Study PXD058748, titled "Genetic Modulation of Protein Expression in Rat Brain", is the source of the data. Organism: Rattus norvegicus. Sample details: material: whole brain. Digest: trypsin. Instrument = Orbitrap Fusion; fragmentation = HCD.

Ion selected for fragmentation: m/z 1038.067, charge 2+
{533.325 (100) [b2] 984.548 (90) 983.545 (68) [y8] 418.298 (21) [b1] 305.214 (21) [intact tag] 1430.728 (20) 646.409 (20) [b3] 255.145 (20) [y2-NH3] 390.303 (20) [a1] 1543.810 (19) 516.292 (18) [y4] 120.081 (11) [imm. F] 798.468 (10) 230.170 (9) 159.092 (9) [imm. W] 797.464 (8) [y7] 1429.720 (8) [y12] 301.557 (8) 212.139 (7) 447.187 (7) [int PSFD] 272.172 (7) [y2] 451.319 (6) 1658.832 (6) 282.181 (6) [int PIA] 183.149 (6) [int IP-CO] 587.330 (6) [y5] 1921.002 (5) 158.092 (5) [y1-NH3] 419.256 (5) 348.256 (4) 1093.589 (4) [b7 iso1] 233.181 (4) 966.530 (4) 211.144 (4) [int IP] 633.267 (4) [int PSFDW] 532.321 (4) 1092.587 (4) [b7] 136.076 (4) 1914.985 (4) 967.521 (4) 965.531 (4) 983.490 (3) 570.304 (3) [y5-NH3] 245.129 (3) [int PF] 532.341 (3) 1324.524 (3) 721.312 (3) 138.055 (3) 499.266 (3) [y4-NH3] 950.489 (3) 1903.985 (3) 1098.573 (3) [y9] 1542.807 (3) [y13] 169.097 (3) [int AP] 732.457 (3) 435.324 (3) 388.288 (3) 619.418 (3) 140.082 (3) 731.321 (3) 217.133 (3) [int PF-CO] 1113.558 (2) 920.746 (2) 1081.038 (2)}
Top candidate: (+304.21)-IDIPSFDWPIAPFPR 99%
Modified residues: a TMTpro tag on the N-terminus; Formula: C95[13C]7H148N20[15N]2O24; Calculated mass: 2074.1212 Da; Matched intensity: 60%; Cleavages seen: 9 of 14; Organism: Rattus norvegicus